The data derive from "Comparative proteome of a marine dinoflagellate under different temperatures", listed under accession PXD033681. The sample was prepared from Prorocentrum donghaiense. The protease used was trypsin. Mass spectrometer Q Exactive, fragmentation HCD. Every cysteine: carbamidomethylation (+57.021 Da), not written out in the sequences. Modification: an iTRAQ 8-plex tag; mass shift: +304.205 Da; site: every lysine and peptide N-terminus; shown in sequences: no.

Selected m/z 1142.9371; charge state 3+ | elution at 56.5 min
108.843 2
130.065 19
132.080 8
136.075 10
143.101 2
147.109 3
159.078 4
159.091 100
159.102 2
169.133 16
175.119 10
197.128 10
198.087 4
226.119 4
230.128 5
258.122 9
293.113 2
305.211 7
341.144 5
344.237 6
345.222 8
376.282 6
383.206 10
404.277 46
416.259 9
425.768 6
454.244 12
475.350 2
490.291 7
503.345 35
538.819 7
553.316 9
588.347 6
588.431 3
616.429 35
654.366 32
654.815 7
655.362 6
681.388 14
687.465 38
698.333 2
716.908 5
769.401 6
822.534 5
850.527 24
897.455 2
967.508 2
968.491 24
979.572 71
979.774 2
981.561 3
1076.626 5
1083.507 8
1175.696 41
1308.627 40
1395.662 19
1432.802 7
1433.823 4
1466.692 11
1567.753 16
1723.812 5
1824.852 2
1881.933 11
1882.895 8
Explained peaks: 175.119 y(1); 345.222 y(3); 416.259 y(4); 553.316 y(5); 654.366 y(6); 769.401 y(7); 897.455 y(8); 968.491 y(9); 1083.507 y(10); 1308.627 y(12); 654.815 y(12)(2+); 1395.662 y(13); 698.333 y(13)(2+); 1466.692 y(14); 1567.753 y(15); 1723.812 y(17); 1824.852 y(18); 1881.933 y(19); 404.277 b(1); 503.345 b(2); 616.429 b(3); 687.465 b(4); 850.527 b(5); 979.572 b(6); 1076.626 b(7); 1175.696 b(8); 1432.802 b(10); 376.282 a(1); 475.350 a(2); 588.431 a(3); 822.534 a(5); 169.133 int(PV-CO); 197.128 int(PV); 226.119 int(PQ); 230.128 int(WA-CO); 258.122 int(WA); 293.113 int(YE); 341.144 int(PQD); 383.206 int(PVW); 454.244 int(PVWA); 136.075 Imm-Y; 159.091 Imm-W; 305.211 intact tag
Interpretation: VVIAYEPVWAIGTGVTASPQDAQDTHAGIR (confidence 99%)
Monoisotopic mass: 3425.7886 Da
Precursor error: +0.2 ppm
Bonds covered: 25 of 29
Stretches of unproven order: W9-A10, G14-V15, P19-Q20, G28-I29